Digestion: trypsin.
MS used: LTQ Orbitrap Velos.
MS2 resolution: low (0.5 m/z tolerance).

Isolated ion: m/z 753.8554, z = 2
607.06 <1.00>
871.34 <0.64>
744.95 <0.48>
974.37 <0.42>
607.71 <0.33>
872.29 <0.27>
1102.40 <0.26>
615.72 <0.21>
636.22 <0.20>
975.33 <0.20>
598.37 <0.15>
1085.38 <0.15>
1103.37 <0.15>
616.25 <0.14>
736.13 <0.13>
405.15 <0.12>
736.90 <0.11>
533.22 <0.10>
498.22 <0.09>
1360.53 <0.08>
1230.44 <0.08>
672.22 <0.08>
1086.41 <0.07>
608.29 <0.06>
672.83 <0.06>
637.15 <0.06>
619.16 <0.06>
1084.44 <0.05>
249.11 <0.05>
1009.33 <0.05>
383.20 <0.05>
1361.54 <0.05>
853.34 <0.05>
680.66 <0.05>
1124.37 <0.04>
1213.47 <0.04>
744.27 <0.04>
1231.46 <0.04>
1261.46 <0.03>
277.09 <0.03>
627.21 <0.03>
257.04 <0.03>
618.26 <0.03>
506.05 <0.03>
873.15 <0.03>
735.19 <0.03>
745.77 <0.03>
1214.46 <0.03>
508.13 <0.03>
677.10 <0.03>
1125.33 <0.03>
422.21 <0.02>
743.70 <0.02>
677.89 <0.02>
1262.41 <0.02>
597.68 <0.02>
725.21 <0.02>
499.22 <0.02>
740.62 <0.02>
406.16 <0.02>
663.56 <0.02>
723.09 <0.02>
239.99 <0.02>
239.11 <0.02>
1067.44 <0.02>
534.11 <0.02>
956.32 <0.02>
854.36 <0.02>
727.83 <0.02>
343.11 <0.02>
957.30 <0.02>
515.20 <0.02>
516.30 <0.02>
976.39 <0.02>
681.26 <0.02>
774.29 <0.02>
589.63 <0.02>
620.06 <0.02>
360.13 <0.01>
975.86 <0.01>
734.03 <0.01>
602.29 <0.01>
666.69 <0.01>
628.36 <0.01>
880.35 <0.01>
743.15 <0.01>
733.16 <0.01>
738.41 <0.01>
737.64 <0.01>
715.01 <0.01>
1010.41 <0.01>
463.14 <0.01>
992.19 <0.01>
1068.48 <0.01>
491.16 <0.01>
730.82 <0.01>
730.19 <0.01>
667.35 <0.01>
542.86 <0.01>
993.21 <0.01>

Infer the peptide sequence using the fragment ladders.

At charge 2+, a precursor m/z of 753.8554 gives a neutral mass of 1505.696 Da.

In the y series, reading runs from the C-terminus and begins at water plus a proton (19.018):
y? 383.20: +364.18 = a stretch of undetermined residues
y? 498.22: +115.02 = D
y? 627.21: +128.99 = E
y? 871.34: +244.13 = a gap that may be D + E, or F + P, or L/I + M, or M(+15.99) + P (this step gives no order)
y? 974.37: +103.03 = C
y? 1102.40: +128.03 = K/Q
y? 1230.44: +128.04 = K/Q
Remaining mass between the last y ion and MH+: 276.26 = a gap that may be E + F, or E + M(+15.99), or L/I + Y (this step gives no order)

Take a proton (1.007) as the start and read the b series from the N-terminus:
b2 277.09: +276.08 = a gap that may be E + F, or E + M(+15.99), or L/I + Y (this step gives no order)
b3 405.15: +128.06 = K/Q
b4 533.22: +128.07 = K/Q
b5 636.22: +103.00 = C
b? 1009.33: +373.11 = a stretch of undetermined residues
b? 1124.37: +115.04 = D
b? 1261.46: +137.09 = H
b? 1360.53: +99.07 = V
MH+ - H2O - last b ion: 128.16 = K/Q

What the steps support is {276.08}(K/Q)(K/Q)C{244.13}EDHV(K/Q); they leave the rest open.

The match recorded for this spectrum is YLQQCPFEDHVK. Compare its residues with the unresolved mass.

276.08: YL, 276.147 by calculation
244.13: PF, 244.121 by calculation
Total: 1505.697 Da calculated, 1505.696 Da from the precursor.

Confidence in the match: near certain, 99%
Labelled peaks: y3 = 383.20; y4 = 498.22; y5 = 627.21; y7 = 871.34; y8 = 974.37; y9 = 1102.40; y10 = 1230.44; y10²⁺ = 615.72; b2 = 277.09; b3 = 405.15; b4 = 533.22; b5 = 636.22; b8 = 1009.33; b9 = 1124.37; b10 = 1261.46; b11 = 1360.53; y7-H2O = 853.34; y9-H2O = 1084.44; y9-NH3 = 1085.38; y10-NH3 = 1213.47; b5-H2O = 618.26; b5-NH3 = 619.16; a2 = 249.11; prec-H2O²⁺ = 744.95; b3 M+1 = 406.16; y4 M+1 = 499.22; b4 M+1 = 534.11; b5-NH3 M+1 = 620.06; y5 M+1 = 628.36; b5 M+1 = 637.15; y7 M+1 = 872.29; y8 M+1 = 975.33; b8 M+1 = 1010.41; y9-NH3 M+1 = 1086.41; y9 M+1 = 1103.37; b9 M+1 = 1125.33; y10-NH3 M+1 = 1214.46; y10 M+1 = 1231.46; b10 M+1 = 1262.41; b11 M+1 = 1361.54